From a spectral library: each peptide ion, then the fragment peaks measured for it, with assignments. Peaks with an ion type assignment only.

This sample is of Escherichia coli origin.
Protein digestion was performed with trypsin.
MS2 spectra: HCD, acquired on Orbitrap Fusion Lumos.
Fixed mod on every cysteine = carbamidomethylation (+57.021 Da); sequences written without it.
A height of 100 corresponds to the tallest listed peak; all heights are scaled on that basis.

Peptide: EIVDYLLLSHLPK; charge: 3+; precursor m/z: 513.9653
215.103 9 internal VD
215.140 23 a2
225.124 9 b2-H2O
243.135 6 b2
244.166 14 y2
251.103 10 internal DY-CO
279.098 9 internal DY
324.193 9 b3-H2O
338.183 5 internal LSH
347.717 5 y6 2+
357.251 5 y3
378.167 5 internal VDY
392.183 10 internal DYL
404.259 9 y7 2+
433.257 31 y11 3+
439.220 7 b4-H2O
451.268 6 internal LLSH
460.802 19 y8 2+
505.267 4 internal DYLL
507.962 10 precursor-H2O 3+
542.333 27 y9 2+
581.342 14 y5
599.847 100 y10 2+
602.284 4 b5-H2O
649.381 88 y11 2+
694.427 25 y6
807.511 22 y7
920.595 8 y8
Estimated confidence: very high